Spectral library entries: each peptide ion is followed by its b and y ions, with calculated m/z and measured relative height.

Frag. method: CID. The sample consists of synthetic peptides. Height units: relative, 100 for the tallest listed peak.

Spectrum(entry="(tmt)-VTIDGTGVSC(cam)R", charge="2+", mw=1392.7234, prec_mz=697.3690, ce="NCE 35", masses=[329.239, 335.150, 422.182, 430.286, 521.250, 543.370, 578.271, 658.397, 715.419, 736.341, 816.466, 851.368, 873.488, 964.452, 972.556, 1059.588, 1065.499, 1219.619], heights=[14, 1, 2, 9, 2, 7, 3, 100, 2, 97, 4, 10, 8, 6, 11, 4, 27, 3], ann=["b1", "y2", "y3", "b2", "y4", "b3", "y5", "b4", "b5", "y7", "b6", "y8", "b7", "y9", "b8", "b9", "y10", "b10"])

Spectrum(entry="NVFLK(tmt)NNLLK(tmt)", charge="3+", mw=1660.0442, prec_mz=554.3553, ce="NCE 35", masses=[214.119, 301.726, 358.747, 361.187, 376.276, 415.768, 416.268, 473.290, 474.271, 489.360, 530.311, 586.853, 594.397, 602.444, 643.395, 650.939, 716.487, 724.474, 830.530, 831.529], heights=[6, 1, 1, 9, 53, 3, 15, 10, 6, 100, 27, 94, 22, 24, 17, 21, 14, 34, 10, 8], ann=["b2", "y3(2+)", "y4(2+)", "b3", "y1", "y5(2+)", "b5(2+)", "b6(2+)", "b4", "y2", "b7(2+)", "b8(2+)", "y6(2+)", "y3", "b9(2+)", "y7(2+)", "y4", "y8(2+)", "y5", "b5"])

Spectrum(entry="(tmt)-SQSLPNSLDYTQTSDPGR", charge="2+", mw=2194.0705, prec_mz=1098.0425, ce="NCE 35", masses=[317.202, 329.193, 445.261, 531.252, 532.293, 632.300, 645.377, 760.358, 775.858, 856.473, 861.406, 943.505, 1024.469, 1056.589, 1139.496, 1171.616, 1252.580, 1334.679, 1339.612, 1435.727, 1453.655, 1550.708, 1563.785, 1663.792, 1664.833, 1750.824, 1751.865, 1866.892], heights=[2, 51, 5, 3, 21, 3, 28, 2, 1, 6, 4, 3, 39, 14, 2, 39, 1, 5, 4, 1, 2, 34, 3, 4, 6, 2, 4, 100], ann=["b1", "y3", "b2", "y5", "b3", "y6", "b4", "y7", "y14(2+)", "b6", "y8", "b7", "y9", "b8", "y10", "b9", "y11", "b10", "y12", "b11", "y13", "y14", "b12", "y15", "b13", "y16", "b14", "b15"])

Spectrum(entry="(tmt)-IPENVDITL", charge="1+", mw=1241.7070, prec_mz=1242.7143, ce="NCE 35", masses=[440.307, 569.350, 683.393, 782.461, 897.488, 900.467, 1010.572, 1111.620], heights=[5, 8, 12, 15, 100, 32, 49, 27], ann=["b2", "b3", "b4", "b5", "b6", "y8", "b7", "b8"])

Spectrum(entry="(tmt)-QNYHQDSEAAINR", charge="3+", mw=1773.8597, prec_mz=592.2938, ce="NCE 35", masses=[175.119, 272.664, 289.162, 337.185, 358.229, 386.701, 402.246, 438.215, 450.730, 472.272, 473.283, 502.244, 508.243, 544.320, 551.759, 570.773, 616.281, 635.335, 651.799, 673.363, 687.318, 709.326, 743.860, 760.395, 772.394, 800.881, 875.422, 1003.480, 1015.479], heights=[4, 6, 6, 1, 4, 44, 14, 2, 83, 18, 28, 9, 100, 45, 24, 29, 25, 51, 40, 21, 31, 3, 7, 48, 44, 5, 62, 28, 3], ann=["y1", "y5(2+)", "y2", "y6(2+)", "b1", "b4(2+)", "y3", "y8(2+)", "b5(2+)", "b2", "y4", "y9(2+)", "b6(2+)", "y5", "b7(2+)", "y10(2+)", "b8(2+)", "b3", "b9(2+)", "y6", "b10(2+)", "y12(2+)", "b11(2+)", "y7", "b4", "b12(2+)", "y8", "y9", "b6"])

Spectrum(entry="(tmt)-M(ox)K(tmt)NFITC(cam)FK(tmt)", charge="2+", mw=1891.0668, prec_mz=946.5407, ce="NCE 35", masses=[376.276, 377.206, 498.291, 522.791, 523.344, 554.833, 605.357, 683.375, 685.372, 734.464, 758.442, 758.906, 784.422, 848.506, 897.507, 995.575, 1044.575, 1108.659, 1158.618, 1209.707, 1369.737, 1515.876, 1516.806], heights=[51, 19, 1, 4, 38, 1, 17, 48, 5, 7, 26, 29, 100, 10, 33, 9, 57, 28, 34, 13, 5, 16, 22], ann=["y1", "b1", "b4(2+)", "y6(2+)", "y2", "b5(2+)", "b6(2+)", "y3", "b7(2+)", "b2", "y8(2+)", "b8(2+)", "y4", "b3", "y5", "b4", "y6", "b5", "y7", "b6", "b7", "y8", "b8"])

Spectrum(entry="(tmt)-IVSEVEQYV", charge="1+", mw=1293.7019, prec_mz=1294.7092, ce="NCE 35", masses=[442.323, 529.355, 658.397, 757.466, 886.508, 1014.567, 1177.630], heights=[9, 7, 34, 37, 56, 100, 92], ann=["b2", "b3", "b4", "b5", "b6", "b7", "b8"])

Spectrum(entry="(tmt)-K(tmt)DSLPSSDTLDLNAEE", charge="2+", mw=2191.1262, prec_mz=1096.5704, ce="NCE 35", masses=[575.267, 587.428, 644.861, 695.385, 702.455, 751.927, 789.487, 809.440, 865.982, 902.571, 904.426, 923.004, 958.522, 999.624, 1019.453, 1023.044, 1173.688, 1288.715, 1290.570, 1389.763, 1403.654, 1490.686, 1502.847, 1617.874, 1730.958], heights=[1, 8, 27, 11, 39, 8, 10, 100, 24, 47, 5, 69, 57, 2, 1, 67, 3, 25, 18, 4, 1, 4, 8, 9, 5], ann=["y5", "b1", "b8(2+)", "b9(2+)", "b2", "b10(2+)", "b3", "b11(2+)", "b12(2+)", "b4", "y8", "b13(2+)", "b14(2+)", "b5", "y9", "b15(2+)", "b7", "b8", "y12", "b9", "y13", "y14", "b10", "b11", "b12"])

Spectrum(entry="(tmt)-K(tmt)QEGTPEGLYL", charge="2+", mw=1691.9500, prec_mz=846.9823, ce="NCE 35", masses=[295.165, 408.249, 501.803, 550.329, 587.428, 614.851, 643.361, 691.366, 699.903, 715.487, 781.435, 792.414, 901.551, 978.478, 1002.598, 1228.694, 1285.715, 1398.799], heights=[2, 1, 8, 1, 7, 35, 62, 21, 100, 12, 68, 1, 3, 1, 28, 3, 2, 4], ann=["y2", "y3", "b5(2+)", "b6(2+)", "b1", "b7(2+)", "b8(2+)", "y6", "b9(2+)", "b2", "b10(2+)", "y7", "b4", "y9", "b5", "b7", "b8", "b9"])